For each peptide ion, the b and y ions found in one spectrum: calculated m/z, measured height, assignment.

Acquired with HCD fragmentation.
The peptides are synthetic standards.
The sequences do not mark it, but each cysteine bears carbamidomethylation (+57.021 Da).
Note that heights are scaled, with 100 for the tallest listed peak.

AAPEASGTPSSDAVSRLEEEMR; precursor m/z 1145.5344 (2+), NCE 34
143.081 3 b2
175.119 53 y1
240.134 6 b3
306.159 100 y2
369.177 16 b4
435.202 35 y3
440.214 9 b5
527.246 5 b6
564.245 33 y4
584.267 5 b7
667.822 5 y11 2+
685.315 16 b8
693.287 12 y5
803.380 26 y14 2+
806.371 16 y6
853.904 6 y15 2+
882.415 12 y16 2+
925.931 9 y17 2+
961.450 51 y18 2+
1049.504 5 y8
1071.459 9 b12
1074.497 45 y20 2+
1110.016 8 y21 2+
1219.610 69 y10
1484.698 5 b16
1605.754 6 y14
1726.824 11 b18
1855.867 10 b19
1984.909 19 b20

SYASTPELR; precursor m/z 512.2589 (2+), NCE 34
175.119 15 y1
251.103 42 b2
257.653 4 y4 2+
288.203 20 y2
308.177 1 y5 2+
322.140 9 b3
417.246 1 y3
514.298 32 y4
615.346 12 y5
702.378 49 y6
773.415 100 y7
936.479 1 y8

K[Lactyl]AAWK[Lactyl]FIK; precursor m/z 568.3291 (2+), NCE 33
147.113 31 y1
260.197 15 y2
272.160 27 b2
343.198 42 b3
407.265 30 y3
529.277 17 b4
607.381 27 y4
729.393 7 b5
793.461 28 y5
864.498 100 y6
876.461 4 b6
935.535 60 y7

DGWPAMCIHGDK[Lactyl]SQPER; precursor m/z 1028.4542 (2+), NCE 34
175.119 25 y1
359.135 20 b3
401.214 36 y3
456.188 10 b4
527.225 8 b5
529.273 6 y4
563.268 15 y9 2+
616.305 11 y5
658.265 6 b6
816.421 47 y6
931.448 9 y7
970.941 5 y16 2+
988.469 82 y8
1125.528 100 y9
1238.612 34 y10

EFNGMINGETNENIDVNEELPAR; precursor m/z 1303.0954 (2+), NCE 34
175.119 50 y1
277.118 14 b2
343.209 100 y3
448.183 17 b4
456.293 68 y4
585.336 35 y5
714.378 15 y6
828.421 52 y7
927.489 79 y8
1042.516 56 y9
1155.600 23 y10
1269.643 36 y11
1512.729 19 y13
1613.777 41 y14
1799.841 21 y16

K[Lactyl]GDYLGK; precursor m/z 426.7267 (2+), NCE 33
147.113 31 y1
204.134 100 y2
258.145 24 b2
317.218 34 y3
373.172 83 b3
480.282 26 y4
536.235 16 b4
595.309 15 y5
649.319 2 b5
652.330 89 y6
706.341 1 b6

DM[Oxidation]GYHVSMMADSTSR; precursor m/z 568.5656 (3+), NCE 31
175.119 30 y1
182.103 1 y3 2+
262.151 13 y2
263.070 12 b2
283.132 2 y5 2+
310.610 3 b5 2+
320.091 2 b3
360.145 3 b6 2+
363.199 17 y3
384.171 5 y7 2+
403.661 15 b7 2+
450.231 78 y4
469.181 5 b8 2+
534.701 1 b9 2+
565.258 89 y5
570.220 2 b10 2+
611.271 11 y11 2+
620.213 16 b5
636.295 100 y6
719.282 11 b6
721.314 14 y13 2+
767.335 41 y7
794.831 4 y14 2+
806.314 22 b7
898.376 9 y8
937.354 30 b8
985.408 20 y9
1068.395 9 b9
1084.476 11 y10
1139.432 1 b10
1221.535 1 y11
1254.459 3 b11

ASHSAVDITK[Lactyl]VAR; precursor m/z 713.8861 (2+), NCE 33
159.076 2 b2
175.119 14 y1
246.156 4 y2
296.135 26 b3
345.224 3 y3
383.167 16 b4
454.204 11 b5
545.341 3 y4
553.273 6 b6
634.852 27 y11 2+
646.388 14 y5
668.300 4 b7
678.367 3 y12 2+
759.472 27 y6
781.384 3 b8
874.499 47 y7
973.568 48 y8
1044.605 60 y9
1131.637 100 y10
1181.616 1 b11
1268.696 2 y11

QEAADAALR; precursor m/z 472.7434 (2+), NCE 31
175.119 100 y1
258.108 6 b2
273.156 1 y5 2+
288.203 4 y2
329.146 1 b3
359.240 5 y3
430.277 24 y4
545.304 13 y5
616.341 6 y6
687.378 9 y7
816.421 1 y8